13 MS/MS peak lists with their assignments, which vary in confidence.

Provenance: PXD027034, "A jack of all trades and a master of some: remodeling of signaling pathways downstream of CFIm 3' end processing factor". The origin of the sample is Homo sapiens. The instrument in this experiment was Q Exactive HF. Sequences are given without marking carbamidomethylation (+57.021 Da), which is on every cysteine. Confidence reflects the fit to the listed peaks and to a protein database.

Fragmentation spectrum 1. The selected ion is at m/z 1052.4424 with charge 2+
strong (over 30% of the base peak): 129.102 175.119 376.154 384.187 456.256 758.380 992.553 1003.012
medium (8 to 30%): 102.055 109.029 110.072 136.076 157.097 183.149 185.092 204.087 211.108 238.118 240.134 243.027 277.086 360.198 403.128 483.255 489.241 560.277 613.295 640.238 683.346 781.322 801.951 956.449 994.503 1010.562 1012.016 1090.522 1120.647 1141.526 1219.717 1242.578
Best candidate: M[+15.9949]EVGPFSTGQES[+79.9663]PTAENAR
Assignment confidence: 99%
Mods: oxidation on M1 and phosphorylation on S12; Residues the ladder does not order: M1-E2, G4-S12, P13-T14, N17-A18
Fragment matches:
175.12 → y1+
360.20 → y3+
489.24 → y4+
560.28 → y5+
758.38 → y7+
277.09 → b2+
376.15 → b3+
956.45 → y9-H3PO4+
1141.53 → y11-H3PO4+
1242.58 → y12-H3PO4+
613.30 → b6-CH4SO+
102.06 → imm E

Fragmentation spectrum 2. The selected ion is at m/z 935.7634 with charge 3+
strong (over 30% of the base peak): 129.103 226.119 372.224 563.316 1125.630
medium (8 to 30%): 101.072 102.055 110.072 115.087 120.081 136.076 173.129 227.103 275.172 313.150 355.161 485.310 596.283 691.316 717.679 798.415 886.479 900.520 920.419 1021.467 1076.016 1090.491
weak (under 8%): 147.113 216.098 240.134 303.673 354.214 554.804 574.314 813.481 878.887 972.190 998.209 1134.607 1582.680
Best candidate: not identified

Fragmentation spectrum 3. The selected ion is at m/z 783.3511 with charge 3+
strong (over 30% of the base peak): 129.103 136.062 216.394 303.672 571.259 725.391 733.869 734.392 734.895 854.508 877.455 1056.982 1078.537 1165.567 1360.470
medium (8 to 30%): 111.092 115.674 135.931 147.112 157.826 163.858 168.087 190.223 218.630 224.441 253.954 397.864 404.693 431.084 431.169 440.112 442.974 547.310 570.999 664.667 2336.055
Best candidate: no peptide assigned

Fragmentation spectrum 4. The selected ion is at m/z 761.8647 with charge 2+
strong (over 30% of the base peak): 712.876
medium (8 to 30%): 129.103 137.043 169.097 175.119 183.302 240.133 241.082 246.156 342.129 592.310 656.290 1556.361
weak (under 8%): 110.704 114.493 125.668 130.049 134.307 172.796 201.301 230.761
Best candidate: unassigned

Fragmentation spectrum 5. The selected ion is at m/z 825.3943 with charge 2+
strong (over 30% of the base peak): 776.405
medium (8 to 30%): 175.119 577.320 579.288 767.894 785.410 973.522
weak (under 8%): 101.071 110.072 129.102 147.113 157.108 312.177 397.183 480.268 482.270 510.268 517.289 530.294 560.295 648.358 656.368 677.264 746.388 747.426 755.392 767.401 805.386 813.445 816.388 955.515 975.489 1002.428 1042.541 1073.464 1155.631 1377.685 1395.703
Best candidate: unassigned

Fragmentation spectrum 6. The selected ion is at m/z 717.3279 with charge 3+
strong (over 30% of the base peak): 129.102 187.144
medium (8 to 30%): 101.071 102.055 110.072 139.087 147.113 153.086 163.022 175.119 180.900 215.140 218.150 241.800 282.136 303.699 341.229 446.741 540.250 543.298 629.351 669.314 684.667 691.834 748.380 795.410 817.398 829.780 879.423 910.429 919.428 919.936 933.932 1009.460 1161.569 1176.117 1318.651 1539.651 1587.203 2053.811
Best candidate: no reliable match

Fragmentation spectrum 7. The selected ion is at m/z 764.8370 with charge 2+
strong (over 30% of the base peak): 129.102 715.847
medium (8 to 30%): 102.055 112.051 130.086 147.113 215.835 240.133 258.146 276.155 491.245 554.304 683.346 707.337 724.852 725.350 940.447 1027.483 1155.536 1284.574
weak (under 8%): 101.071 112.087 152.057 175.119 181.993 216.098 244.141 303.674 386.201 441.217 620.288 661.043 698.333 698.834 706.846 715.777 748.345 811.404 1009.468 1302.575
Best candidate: RSQS[+79.9663]IEQESQEK
Assignment confidence: 85%
Other contenders: RS[+79.9663]QSIEQESQEK (10%)
Mods: phosphorylation on S4; Residues the ladder does not order: R1-S2, Q3-E6, S9-Q10
Fragment matches, assuming the first:
147.11 → y1+
276.16 → y2+
491.25 → y4+
620.29 → y5+
748.35 → y6+
244.14 → b2+
129.10 → y1-H2O+
130.09 → y1-NH3+
258.15 → y2-H2O+
386.20 → y3-H2O+
441.22 → b4-H3PO4+
554.30 → b5-H3PO4+
683.35 → b6-H3PO4+
811.40 → b7-H3PO4+
940.45 → b8-H3PO4+
1027.48 → b9-H3PO4+
1155.54 → b10-H3PO4+
1284.57 → b11-H3PO4+
715.85 → precursor-H3PO4++
216.10 → internal SQ
101.07 → imm Q
102.06 → imm E
112.09 → imm R-NH3

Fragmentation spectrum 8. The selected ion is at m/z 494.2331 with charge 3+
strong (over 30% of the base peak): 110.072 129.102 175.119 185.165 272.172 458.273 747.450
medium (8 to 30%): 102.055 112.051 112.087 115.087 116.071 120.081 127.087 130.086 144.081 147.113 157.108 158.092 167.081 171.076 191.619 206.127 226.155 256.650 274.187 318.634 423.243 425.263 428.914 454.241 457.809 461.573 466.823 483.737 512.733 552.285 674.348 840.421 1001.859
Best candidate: unassigned

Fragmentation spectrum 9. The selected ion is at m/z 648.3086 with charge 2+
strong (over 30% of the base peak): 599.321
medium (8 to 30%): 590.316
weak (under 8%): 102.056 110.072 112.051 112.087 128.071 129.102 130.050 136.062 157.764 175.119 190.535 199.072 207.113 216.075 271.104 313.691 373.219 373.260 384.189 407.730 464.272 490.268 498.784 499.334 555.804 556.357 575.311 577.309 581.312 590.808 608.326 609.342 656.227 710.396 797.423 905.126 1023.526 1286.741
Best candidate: SNS[+79.9663]LSTPRPTR
Assignment confidence: 98%
Mods: phosphorylation on S3; Residues the ladder does not order: S1-S3, S5-T6, P7-R8, P9-T10
Fragment matches:
175.12 → y1+
373.22 → y3+
313.69 → y5++
407.73 → y7++
464.27 → y8++
609.34 → y5-NH3+
710.40 → y6-NH3+
797.42 → y7-NH3+
498.78 → y9-H3PO4++
555.80 → y10-H3PO4++
271.10 → b3-H3PO4+
384.19 → b4-H3PO4+
1023.53 → b10-H3PO4+
599.32 → precursor-H3PO4++
112.09 → imm R-NH3

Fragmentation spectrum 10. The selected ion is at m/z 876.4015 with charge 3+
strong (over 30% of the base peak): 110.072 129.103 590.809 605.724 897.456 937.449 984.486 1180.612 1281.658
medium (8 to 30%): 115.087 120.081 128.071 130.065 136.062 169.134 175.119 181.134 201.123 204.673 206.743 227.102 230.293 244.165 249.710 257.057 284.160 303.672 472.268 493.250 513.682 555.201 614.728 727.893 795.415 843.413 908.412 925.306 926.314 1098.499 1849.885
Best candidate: unidentified

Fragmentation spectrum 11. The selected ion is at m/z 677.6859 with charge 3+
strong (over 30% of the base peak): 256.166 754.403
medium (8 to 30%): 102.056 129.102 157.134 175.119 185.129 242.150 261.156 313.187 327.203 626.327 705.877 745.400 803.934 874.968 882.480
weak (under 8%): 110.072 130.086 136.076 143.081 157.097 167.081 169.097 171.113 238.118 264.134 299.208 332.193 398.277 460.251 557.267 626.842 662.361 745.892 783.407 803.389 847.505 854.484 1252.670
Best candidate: ALAAVPSAGSVQRVPS[+79.9663]GAAGGK
Assignment confidence: 85%
Other contenders: ALAAVPSAGS[+79.9663]VQRVPSGAAGGK (15%)
Mods: phosphorylation on S16; Residues the ladder does not order: A1-L2, P6-S16, G17-A18, G20-K22
Fragment matches, assuming the first:
261.16 → y3+
332.19 → y4+
460.25 → y6+
803.39 → y17++
185.13 → b2+
256.17 → b3+
327.20 → b4+
129.10 → y1-H2O+
130.09 → y1-NH3+
626.33 → y8-H3PO4+
1252.67 → y14-H3PO4+
626.84 → y14-H3PO4++
662.36 → y15-H3PO4++
705.88 → y16-H3PO4++
754.40 → y17-H3PO4++
803.93 → y18-H3PO4++
874.97 → y20-H3PO4++
157.13 → a2+
299.21 → a4+
143.08 → internal AA
171.11 → internal AV
242.15 → internal AAV

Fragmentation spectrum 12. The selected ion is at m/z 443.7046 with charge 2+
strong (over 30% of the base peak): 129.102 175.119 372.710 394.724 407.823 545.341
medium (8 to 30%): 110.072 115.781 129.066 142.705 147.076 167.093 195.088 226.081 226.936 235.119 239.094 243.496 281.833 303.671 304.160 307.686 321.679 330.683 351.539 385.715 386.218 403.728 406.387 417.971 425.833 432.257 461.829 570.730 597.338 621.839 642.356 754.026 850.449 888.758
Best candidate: SSS[+79.9663]LKER
Assignment confidence: 60%
Other contenders: S[+79.9663]SSLKER (25%); SS[+79.9663]SLKER (10%)
Fragment matches, assuming the first:
175.12 → y1+
304.16 → y2+
432.26 → y3+
545.34 → y4+
307.69 → y5-H3PO4++
147.08 → a2+
394.72 → precursor-H3PO4++

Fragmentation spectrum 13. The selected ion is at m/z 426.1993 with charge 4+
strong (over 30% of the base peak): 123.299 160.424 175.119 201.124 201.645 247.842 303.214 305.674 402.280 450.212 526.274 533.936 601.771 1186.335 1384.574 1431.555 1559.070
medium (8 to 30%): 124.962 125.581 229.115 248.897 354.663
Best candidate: no confident match